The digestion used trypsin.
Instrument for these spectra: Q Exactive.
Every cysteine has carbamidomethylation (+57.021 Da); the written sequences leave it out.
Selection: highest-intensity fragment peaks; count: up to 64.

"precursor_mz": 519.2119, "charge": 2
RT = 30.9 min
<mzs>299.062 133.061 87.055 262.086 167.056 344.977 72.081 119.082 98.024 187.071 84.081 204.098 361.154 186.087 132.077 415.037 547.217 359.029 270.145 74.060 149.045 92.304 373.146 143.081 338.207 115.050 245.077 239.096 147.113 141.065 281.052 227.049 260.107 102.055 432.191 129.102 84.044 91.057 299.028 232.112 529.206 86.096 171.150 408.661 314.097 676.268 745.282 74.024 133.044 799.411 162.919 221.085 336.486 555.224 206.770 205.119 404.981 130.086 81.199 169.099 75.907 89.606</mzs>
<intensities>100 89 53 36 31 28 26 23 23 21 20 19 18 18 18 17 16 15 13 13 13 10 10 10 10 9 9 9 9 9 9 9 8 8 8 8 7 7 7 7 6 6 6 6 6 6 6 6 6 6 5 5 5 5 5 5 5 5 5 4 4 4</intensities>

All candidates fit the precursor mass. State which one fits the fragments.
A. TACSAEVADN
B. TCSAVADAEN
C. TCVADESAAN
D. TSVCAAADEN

TCVADESAAN (C).

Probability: 0.99
Fragment ions: 72.081 = imm(V), 74.060 = a1, 84.044 = imm(E-18), 87.055 = imm(N), 102.055 = imm(E), 115.050 = y1-18, 133.044 = imm(C(cam)), 133.061 = y1, 186.087 = y2-18, 187.071 = y2-17, 204.098 = y2, 262.086 = b2, 361.154 = b3, 432.191 = b4, 529.206 = b5-18, 547.217 = b5, 745.282 = b7-18